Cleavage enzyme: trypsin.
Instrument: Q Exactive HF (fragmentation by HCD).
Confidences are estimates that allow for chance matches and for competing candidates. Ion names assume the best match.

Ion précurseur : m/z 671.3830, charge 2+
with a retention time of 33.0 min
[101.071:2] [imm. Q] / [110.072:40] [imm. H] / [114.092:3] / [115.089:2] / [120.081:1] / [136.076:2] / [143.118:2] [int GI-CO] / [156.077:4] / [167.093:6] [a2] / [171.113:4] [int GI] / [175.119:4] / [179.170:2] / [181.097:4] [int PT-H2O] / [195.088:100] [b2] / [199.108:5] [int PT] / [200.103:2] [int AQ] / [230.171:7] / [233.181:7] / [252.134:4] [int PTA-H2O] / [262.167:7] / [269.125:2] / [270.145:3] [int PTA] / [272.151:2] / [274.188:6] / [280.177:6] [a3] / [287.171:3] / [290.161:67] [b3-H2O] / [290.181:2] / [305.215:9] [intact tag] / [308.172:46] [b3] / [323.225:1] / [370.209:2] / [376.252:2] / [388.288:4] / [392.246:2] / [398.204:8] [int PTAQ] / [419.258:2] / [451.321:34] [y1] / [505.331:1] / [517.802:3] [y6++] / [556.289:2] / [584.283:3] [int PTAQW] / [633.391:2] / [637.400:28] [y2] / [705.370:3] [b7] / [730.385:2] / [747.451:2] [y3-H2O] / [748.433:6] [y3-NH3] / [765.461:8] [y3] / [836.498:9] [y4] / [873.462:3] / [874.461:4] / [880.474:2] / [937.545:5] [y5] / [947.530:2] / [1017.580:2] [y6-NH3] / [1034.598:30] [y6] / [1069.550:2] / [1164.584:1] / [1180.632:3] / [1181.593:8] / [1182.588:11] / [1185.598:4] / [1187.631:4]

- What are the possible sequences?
  HGIPTAQWK(tmtpro), very strong, 99%

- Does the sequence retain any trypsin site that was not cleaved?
  It has none.

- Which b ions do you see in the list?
  b2, b3 and b7.

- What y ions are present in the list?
  y1, y2, y3, y4, y5 and y6.